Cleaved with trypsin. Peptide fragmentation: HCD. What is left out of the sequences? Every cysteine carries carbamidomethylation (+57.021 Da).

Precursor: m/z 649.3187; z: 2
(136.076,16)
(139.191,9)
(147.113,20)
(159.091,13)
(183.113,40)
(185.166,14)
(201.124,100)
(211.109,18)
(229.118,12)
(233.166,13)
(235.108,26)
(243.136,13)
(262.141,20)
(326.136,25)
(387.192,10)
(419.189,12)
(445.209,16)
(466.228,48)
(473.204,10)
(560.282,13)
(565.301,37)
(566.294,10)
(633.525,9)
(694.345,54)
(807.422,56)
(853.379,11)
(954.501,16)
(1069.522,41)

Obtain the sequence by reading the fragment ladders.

Since the precursor at m/z 649.3187 has charge 2+, its neutral mass is 1296.623 Da.

From the C-terminus, the y series, with water plus one proton (19.018) as its origin:
y1 147.113: +128.095 = K
y2 262.141: +115.028 = D
y4 466.228: +204.087 = perhaps F + G (order unknown)
y5 565.301: +99.073 = V
y6 694.345: +129.044 = E
y7 807.422: +113.077 = L/I
y8 954.501: +147.079 = F
y9 1069.522: +115.021 = D
MH+ exceeds the last y ion by 228.11, corresponding to perhaps D + L/I, or E + V, or M + P (order unknown)

Result: [228.11]DFLEV[204.087]DK, incomplete where a mass is shown. Each L may be isoleucine.

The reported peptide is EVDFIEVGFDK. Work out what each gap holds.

- EV: calculated 228.111, observed 228.11
- GF: calculated 204.090, observed 204.087
The whole peptide comes to 1296.624 Da, against 1296.623 measured.

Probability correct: 0.99
Fragment assignments: 147.113 (y1), 201.124 (a2), 211.109 (b2-18), 229.118 (b2), 243.136 (internal IE), 262.141 (y2), 326.136 (b3-18), 466.228 (y4), 473.204 (b4-18), 565.301 (y5), 694.345 (y6), 807.422 (y7), 954.501 (y8), 1069.522 (y9)